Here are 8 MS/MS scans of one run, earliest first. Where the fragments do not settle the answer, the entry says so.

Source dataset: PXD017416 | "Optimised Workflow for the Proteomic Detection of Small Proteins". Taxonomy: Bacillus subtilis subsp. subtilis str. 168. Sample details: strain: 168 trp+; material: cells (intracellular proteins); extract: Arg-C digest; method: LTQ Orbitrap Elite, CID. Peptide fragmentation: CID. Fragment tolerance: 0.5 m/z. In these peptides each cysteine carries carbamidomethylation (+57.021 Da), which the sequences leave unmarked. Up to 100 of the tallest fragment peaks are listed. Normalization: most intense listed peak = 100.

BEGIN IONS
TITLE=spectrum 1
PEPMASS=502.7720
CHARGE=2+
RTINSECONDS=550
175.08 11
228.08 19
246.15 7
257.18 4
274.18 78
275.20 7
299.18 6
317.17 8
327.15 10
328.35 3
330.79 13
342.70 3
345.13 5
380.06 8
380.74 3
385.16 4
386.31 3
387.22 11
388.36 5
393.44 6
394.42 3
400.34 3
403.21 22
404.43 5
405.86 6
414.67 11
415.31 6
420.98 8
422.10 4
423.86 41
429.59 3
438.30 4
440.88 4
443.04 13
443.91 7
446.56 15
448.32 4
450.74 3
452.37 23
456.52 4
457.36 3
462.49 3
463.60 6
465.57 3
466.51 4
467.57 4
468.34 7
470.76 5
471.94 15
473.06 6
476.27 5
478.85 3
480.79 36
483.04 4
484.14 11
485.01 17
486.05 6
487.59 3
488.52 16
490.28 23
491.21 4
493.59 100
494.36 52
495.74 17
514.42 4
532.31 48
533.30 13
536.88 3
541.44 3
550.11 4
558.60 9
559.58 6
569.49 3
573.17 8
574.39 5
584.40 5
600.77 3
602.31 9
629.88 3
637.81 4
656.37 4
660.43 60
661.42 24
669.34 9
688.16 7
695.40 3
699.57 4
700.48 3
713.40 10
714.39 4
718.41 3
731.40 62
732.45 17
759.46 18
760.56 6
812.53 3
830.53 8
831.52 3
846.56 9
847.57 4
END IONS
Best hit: TGSVKEEVR
Posterior probability: 0.99
Competing matches: -
From protein: Large ribosomal subunit protein bL31 (rpmE, Q03223) | Measured neutral mass: 1003.529 Da
Peak labels: 493.59 parent-H2O++, 274.18 y(2), 731.40 b(7), 660.43 y(5), 532.31 y(4), 423.86 y(7)++, 661.42 y(5) isotope, 452.37 y(8)++, 403.21 y(3), 228.08 b(3)-H2O, 759.46 y(6), 732.45 b(7) isotope, 330.79 y(5)++, 533.30 y(4) isotope, 175.08 y(1), 327.15 b(4)-H2O, 713.40 b(7)-H2O, 602.31 b(6), 846.56 y(7), 830.53 b(8), 246.15 b(3), 760.56 y(6) isotope, 345.13 b(4), 584.40 b(6)-H2O, 847.57 y(7) isotope, 257.18 y(2)-NH3, 831.52 b(8) isotope, 812.53 b(8)-H2O

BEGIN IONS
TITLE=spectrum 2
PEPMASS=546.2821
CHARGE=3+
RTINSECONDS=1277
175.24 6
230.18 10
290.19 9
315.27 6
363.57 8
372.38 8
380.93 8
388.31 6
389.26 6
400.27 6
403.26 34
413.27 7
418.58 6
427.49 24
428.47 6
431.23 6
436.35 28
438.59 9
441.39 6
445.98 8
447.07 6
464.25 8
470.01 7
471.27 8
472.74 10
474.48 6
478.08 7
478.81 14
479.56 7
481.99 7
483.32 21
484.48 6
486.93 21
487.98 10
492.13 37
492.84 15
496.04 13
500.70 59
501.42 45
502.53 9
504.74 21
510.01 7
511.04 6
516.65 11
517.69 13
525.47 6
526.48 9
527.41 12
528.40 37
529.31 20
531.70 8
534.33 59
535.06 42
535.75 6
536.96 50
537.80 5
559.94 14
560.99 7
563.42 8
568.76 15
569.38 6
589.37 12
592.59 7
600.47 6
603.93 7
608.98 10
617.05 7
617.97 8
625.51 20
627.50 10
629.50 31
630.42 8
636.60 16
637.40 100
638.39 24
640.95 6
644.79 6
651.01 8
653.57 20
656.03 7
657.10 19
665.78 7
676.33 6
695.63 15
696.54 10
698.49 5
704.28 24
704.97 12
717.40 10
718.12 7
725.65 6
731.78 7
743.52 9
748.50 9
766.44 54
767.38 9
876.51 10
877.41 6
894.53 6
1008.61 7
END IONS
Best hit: TKGTIQNQESFLN[Deamidated]R
Posterior probability: 0.99
Competing matches: -
From protein: Lactate utilization protein C (lutC, O32259) | Measured neutral mass: 1635.824 Da
Peak labels: 637.40 y(5), 500.70 b(9)++, 766.44 y(6), 403.26 y(3), 629.50 b(6), 436.35 b(8)++, 427.49 b(8)-H2O++, 704.28 y(12)++, 638.39 y(5) isotope, 504.74 y(8)++, 483.32 b(5)-H2O, 625.51 y(10)++, 568.76 y(9)++, 559.94 y(9)-H2O++, 876.51 y(7)-H2O, 230.18 b(2), 608.98 b(11)-H2O++, 767.38 y(6) isotope, 743.52 b(7), 290.19 y(2), 630.42 b(6) isotope, 372.38 b(7)++, 617.97 b(11)++, 1008.61 y(8), 484.48 b(5)-H2O isotope, 894.53 y(7), 388.31 b(4), 315.27 b(6)++, 877.41 y(7)-H2O isotope, 175.24 y(1)

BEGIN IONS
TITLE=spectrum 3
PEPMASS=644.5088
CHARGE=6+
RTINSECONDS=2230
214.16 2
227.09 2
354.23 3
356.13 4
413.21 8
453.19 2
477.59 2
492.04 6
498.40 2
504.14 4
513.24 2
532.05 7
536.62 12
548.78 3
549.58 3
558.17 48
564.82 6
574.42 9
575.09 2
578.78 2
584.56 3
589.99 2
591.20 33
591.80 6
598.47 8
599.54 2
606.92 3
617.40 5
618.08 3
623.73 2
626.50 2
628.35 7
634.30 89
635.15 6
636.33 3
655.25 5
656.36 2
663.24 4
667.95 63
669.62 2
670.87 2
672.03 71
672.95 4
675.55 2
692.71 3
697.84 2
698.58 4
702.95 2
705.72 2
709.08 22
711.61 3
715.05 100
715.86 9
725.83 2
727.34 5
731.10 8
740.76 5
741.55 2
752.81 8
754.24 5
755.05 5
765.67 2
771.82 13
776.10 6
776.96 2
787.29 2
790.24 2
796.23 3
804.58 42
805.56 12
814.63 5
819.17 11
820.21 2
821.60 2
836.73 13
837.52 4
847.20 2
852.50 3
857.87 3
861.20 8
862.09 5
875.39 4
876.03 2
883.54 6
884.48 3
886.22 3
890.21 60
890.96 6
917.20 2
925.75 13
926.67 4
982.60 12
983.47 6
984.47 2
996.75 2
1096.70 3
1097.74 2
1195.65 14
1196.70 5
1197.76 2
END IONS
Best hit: unknown
Measured neutral mass: 3861.009 Da

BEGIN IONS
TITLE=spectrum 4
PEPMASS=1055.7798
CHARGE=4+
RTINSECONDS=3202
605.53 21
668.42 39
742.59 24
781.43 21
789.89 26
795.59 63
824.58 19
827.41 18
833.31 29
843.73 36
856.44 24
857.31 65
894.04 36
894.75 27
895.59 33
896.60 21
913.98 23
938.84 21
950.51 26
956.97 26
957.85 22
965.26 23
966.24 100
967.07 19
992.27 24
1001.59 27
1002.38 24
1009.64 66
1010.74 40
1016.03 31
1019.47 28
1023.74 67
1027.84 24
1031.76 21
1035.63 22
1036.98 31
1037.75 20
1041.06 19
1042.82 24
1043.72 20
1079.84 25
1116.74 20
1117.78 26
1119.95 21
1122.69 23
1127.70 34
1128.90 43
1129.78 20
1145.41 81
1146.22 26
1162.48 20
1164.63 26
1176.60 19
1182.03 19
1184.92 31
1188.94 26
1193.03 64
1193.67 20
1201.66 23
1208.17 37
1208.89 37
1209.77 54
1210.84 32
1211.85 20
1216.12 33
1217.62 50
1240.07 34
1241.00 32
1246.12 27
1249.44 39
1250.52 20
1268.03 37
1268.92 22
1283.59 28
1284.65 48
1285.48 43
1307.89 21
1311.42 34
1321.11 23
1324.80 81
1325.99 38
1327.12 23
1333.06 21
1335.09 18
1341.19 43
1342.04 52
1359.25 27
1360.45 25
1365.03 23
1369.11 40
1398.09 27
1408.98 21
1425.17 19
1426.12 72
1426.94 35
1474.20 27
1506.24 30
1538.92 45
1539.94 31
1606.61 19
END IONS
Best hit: KN[Deamidated]QLINEFKTHESDTGSPEVQIAILTDSINNLNEHLR selected as M+1
Posterior probability: 0.20
Competing matches: KN[Deamidated]Q[Deamidated]LINEFKTHESDTGSPEVQIAILTDSINNLNEHLR 0.10; KN[Deamidated]QLIN[Deamidated]EFKTHESDTGSPEVQIAILTDSINNLNEHLR 0.10; KNQ[Deamidated]LIN[Deamidated]EFKTHESDTGSPEVQIAILTDSINNLNEHLR 0.10
Measured neutral mass: 4219.090 Da (M+1 peak)
Peak labels (top candidate): 966.24 b(17)++ or b(26)+++, 1324.80 y(11), 1145.41 y(20)++, 1009.64 y(8), 1193.03 b(21)++, 1209.77 y(10), 1217.62 y(22)++ or b(10), 1284.65 b(23)++, 1538.92 y(13), 1341.19 b(24)++, 1128.90 b(20)++, 1010.74 y(8) isotope, 1369.11 y(25)++, 1249.44 b(22)++, 668.42 y(5), 1325.99 y(11) isotope, 1268.03 y(23)++, 894.04 b(15)++, 843.73 b(14)++, 895.59 y(7), 1210.84 y(10) isotope, 1539.94 y(13) isotope, 1506.24 b(27)++, 1398.09 b(25)++, 1188.94 y(21)++, 742.59 b(12)++, 1122.69 y(9), 781.43 y(6), 896.60 y(7) isotope, 605.53 y(10)++, 1116.74 b(9), 824.58 b(7)-NH3

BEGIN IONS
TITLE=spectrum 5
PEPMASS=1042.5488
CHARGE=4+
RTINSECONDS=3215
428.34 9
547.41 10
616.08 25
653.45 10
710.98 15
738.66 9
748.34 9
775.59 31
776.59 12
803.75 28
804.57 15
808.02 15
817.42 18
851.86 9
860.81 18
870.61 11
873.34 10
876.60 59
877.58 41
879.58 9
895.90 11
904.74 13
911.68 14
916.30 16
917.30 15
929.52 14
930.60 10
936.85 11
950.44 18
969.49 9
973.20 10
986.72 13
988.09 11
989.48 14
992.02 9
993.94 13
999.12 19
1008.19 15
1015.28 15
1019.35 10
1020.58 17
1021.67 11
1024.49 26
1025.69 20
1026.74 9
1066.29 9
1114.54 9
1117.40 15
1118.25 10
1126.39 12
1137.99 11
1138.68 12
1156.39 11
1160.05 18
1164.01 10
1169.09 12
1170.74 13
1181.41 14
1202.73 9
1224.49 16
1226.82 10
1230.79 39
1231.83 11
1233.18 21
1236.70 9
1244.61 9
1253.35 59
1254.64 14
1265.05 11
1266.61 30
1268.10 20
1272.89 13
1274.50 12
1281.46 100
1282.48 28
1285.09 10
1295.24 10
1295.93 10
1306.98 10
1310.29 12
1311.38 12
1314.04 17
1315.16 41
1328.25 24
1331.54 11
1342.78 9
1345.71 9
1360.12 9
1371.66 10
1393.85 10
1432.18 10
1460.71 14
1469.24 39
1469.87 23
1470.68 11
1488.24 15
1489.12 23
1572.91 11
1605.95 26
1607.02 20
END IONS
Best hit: SLGLTGKVAEHVLDEIGITSNKN[Deamidated]AIPYDPEKPFVTSGIR
Posterior probability: 0.45
Competing matches: SLGLTGKVAEHVLDEIGITSN[Deamidated]KNAIPYDPEKPFVTSGIR 0.45
From protein: Serine hydroxymethyltransferase (glyA, P39148) | Measured neutral mass: 4166.166 Da
Peak labels (top candidate): 1281.46 b(25)++, 1253.35 y(23)++, 876.60 y(8), 877.58 y(8) isotope, 1230.79 y(11), 1469.24 b(28)++, 775.59 b(15)++, 1266.61 y(35)+++, 1605.95 y(14), 1607.02 y(14) isotope, 1231.83 y(11) isotope, 547.41 b(11)++, 653.45 b(13)++, 1345.71 y(12)

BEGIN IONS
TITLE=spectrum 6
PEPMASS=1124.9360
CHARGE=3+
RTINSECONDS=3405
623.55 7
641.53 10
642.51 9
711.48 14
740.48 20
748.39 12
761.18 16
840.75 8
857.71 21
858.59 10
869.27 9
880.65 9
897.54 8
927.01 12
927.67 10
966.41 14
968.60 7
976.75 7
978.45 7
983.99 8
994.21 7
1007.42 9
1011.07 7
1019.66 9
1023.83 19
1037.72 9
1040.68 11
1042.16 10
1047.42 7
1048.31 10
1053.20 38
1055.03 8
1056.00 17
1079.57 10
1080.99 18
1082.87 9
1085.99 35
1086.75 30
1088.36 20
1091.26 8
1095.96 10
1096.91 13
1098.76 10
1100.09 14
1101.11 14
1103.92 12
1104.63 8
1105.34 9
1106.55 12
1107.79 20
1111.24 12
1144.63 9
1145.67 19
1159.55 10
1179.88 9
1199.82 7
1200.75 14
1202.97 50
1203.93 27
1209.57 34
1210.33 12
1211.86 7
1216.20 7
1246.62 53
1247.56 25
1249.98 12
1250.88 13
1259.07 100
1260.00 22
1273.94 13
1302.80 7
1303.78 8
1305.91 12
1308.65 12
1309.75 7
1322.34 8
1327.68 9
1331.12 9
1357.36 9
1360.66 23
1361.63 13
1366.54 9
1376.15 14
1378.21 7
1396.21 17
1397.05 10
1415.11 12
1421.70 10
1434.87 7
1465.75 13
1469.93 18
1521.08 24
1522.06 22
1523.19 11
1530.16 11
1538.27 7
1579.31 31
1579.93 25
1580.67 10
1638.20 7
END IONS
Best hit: LVLNVGYSHPVEIVPEEGIEIEVPSQTKVVV
Posterior probability: 0.99
Competing matches: -
From protein: Large ribosomal subunit protein uL6 (rplF, P46898) | Measured neutral mass: 3371.786 Da
Peak labels: 1259.07 b(23)++, 1053.20 b(29)+++, 1085.99 y(10), 1209.57 b(22)++, 1579.31 b(29)++, 1521.08 b(14), 1522.06 b(14) isotope, 857.71 y(8), 1088.36 b(20)++, 1023.83 b(19)++, 761.18 b(14)++, 1465.75 b(27)++, 1415.11 b(26)++, 858.59 y(8) isotope, 1179.88 b(11), 983.99 b(9), 840.75 y(8)-NH3, 976.75 y(18)++

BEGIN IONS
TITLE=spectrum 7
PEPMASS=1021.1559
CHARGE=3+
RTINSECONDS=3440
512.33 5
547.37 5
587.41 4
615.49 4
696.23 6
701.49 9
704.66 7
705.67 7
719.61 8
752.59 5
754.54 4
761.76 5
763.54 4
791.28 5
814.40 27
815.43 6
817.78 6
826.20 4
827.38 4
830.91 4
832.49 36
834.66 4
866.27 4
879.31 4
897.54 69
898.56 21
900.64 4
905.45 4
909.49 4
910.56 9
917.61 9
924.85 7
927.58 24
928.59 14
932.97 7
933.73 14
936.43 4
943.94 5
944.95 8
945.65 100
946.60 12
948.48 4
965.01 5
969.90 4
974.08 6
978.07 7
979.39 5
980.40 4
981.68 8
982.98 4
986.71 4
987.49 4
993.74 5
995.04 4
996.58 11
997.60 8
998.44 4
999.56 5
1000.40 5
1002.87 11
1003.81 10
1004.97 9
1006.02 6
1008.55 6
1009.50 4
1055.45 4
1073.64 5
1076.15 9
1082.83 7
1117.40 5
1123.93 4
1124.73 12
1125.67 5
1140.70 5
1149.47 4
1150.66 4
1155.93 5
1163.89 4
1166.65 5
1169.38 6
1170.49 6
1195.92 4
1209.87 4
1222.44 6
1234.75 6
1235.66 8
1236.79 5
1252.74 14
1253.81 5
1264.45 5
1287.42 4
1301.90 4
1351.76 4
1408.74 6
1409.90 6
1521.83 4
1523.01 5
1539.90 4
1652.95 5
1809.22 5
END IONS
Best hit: Q[Deamidated]LMDEYEKTLSSIIGVQQVPEEETHR selected as M+1
Posterior probability: 0.80
Competing matches: Q[Deamidated]LMDEYEKTLSSIIGVQ[Deamidated]QVPEEETHR 0.05
From protein: UTP--glucose-1-phosphate uridylyltransferase (gtaB, Q05852) | Measured neutral mass: 3060.446 Da (M+1 peak)
Peak labels (top candidate): 897.54 y(7), 898.56 y(7) isotope, 1252.74 y(10) or b(10), 1124.73 y(9), 996.58 y(8), 1076.15 y(19)++, 910.56 b(7), 1235.66 b(10)-NH3 or y(10)-NH3, 997.60 y(8) isotope, 1082.83 b(19)++, 1222.44 y(21)++, 1652.95 b(14), 1140.70 y(20)++, 1125.67 y(9) isotope, 1195.92 b(21)++, 1351.76 y(11), 1539.90 b(13)

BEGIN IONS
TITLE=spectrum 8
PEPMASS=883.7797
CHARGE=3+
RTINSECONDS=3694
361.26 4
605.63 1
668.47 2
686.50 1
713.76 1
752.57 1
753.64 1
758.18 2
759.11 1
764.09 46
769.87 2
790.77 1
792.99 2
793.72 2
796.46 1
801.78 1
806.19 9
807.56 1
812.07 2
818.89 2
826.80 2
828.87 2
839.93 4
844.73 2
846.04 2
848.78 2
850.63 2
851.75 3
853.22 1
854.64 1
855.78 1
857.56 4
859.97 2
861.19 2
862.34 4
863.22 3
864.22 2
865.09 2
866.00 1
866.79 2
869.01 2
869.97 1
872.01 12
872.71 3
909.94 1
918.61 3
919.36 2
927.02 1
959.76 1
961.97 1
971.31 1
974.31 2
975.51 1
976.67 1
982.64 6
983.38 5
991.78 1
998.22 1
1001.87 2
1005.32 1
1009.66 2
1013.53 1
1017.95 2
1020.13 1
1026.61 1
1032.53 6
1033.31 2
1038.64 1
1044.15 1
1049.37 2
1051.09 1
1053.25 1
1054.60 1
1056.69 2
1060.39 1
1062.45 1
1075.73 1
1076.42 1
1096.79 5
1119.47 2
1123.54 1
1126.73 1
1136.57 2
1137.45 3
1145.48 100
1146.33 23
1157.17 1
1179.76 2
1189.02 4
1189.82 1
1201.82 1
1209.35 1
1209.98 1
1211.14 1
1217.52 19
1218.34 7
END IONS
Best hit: DTGSPEVQIAILTDSINNLNEHLR
Posterior probability: 0.99
Competing matches: -
From protein: Small ribosomal subunit protein uS15 (rpsO, P21473) | Measured neutral mass: 2648.317 Da
Peak labels: 1145.48 y(20)++, 764.09 y(20)+++ or b(15)++, 1217.52 y(22)++, 806.19 y(22)-H2O+++ or y(22)-NH3+++, 1096.79 y(19)++, 361.26 b(4), 918.61 y(16)++, 1009.66 y(8)